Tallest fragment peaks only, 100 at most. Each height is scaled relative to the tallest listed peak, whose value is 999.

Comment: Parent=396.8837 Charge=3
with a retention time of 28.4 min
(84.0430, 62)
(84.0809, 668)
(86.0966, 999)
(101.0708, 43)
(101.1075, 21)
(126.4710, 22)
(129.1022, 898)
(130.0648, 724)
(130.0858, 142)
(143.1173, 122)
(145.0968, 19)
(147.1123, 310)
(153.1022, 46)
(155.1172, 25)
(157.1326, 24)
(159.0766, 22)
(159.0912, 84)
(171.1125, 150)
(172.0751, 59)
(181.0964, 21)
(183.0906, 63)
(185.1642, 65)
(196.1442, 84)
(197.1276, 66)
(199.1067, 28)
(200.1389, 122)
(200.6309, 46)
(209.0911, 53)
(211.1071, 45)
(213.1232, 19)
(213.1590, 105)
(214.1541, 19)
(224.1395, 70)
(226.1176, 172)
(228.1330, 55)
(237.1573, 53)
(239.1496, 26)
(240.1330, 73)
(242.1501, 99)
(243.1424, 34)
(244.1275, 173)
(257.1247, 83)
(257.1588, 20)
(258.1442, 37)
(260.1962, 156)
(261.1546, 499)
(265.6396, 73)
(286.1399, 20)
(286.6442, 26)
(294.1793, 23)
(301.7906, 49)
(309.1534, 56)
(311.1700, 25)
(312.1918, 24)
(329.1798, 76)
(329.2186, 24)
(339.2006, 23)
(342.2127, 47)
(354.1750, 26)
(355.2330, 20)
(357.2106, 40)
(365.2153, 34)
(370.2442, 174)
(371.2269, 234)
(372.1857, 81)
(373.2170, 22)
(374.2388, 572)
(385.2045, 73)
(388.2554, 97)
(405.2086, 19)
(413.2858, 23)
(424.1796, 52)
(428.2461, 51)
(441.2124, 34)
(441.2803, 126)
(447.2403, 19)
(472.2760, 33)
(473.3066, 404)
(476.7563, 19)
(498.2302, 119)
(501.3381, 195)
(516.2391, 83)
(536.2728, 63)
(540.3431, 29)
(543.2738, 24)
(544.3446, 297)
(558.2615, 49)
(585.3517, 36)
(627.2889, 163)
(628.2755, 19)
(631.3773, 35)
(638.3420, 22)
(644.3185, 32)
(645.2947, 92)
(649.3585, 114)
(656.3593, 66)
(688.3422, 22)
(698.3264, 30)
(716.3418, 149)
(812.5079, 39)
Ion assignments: immonium Q-NH3 = 84.0430 | immonium K-NH3 = 84.0809 | immonium L/I = 86.0966 | immonium Q = 101.0708 | a_1 = 101.1075 | y_1-H2O = 129.1022 | y_1-NH3 = 130.0858 | y_1 = 147.1123 | immonium W = 159.0912 | y_4++ = 237.1573 | b_2-H2O = 239.1496 | b_2-NH3 = 240.1330 | y_2-H2O = 243.1424 | y_2-NH3 = 244.1275 | b_2 = 257.1588 | int. SAV = 258.1442 | y_2 = 261.1546 | b_3-H2O = 354.1750 | y_3-NH3 = 357.2106 | int. SAVL = 371.2269 | b_3 = 372.1857 | y_3 = 374.2388 | y_4 = 473.3066 | y_5 = 544.3446 | b_4 = 558.2615 | b_5-H2O = 627.2889 | b_5-NH3 = 628.2755 | y_6 = 631.3773 | b_5 = 645.2947 | a_6 = 688.3422 | b_6-H2O = 698.3264 | b_6 = 716.3418
Rank 1: KQDWSAVLNK
Chance of being right: 99%
Mass error: -0.5 ppm | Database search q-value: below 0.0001 | From protein: NmrA-like domain-containing protein (SMACR_07463, A0A8S8ZD97) | Residues: 334-343 | Organism: Sordaria macrospora | Stretches of unproven order: K1-Q2
Further peaks fit a co-eluting peptide: AKEVTDKPTLIQLK [z=4] - b_2 = 200.1389 | y_2 = 260.1962 | b_3 = 329.1798 | y_3 = 388.2554 | b_4 = 428.2461 | y_4 = 501.3381 | b_6 = 644.3185

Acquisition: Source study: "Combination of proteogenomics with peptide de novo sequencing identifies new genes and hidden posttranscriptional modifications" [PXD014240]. The analysed material came from Sordaria macrospora. The sample: strain: R19027 (wild type); genotype: wild type; genome: PRJNA391581; material: mycelium; time: 7 days; medium: BMM liquid medium; method: trypsin digestion, pH 8. Digestion of the proteins employed trypsin.